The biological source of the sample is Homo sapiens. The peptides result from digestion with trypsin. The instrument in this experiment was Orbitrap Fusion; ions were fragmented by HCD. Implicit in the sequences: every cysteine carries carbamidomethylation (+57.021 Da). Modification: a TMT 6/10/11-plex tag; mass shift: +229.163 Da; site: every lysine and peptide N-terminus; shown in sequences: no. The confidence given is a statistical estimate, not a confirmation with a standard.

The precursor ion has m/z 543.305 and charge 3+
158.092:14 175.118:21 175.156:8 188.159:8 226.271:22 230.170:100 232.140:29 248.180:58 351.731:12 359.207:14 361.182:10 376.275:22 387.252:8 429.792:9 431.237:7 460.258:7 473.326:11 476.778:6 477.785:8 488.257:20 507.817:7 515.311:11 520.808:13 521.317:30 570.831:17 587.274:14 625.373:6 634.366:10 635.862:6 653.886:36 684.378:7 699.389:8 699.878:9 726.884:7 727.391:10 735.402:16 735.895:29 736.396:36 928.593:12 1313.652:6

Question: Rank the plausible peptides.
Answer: Q[Deamidated]EPVKPEEGR 0.99

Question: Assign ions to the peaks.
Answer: 230.170 [cleaved tag]; 521.317 [b5^2]; 232.140 [y2]; 175.118 [y1]; 488.257 [b2]; 570.831 [y8^2]; 359.207 [b1]; 587.274 [y5]; 158.092 [y1-NH3]; 361.182 [y3]; 727.391 [b9^2]; 634.366 [b7^2]; 460.258 [a2]; 684.378 [b4]; 625.373 [b7-H2O^2]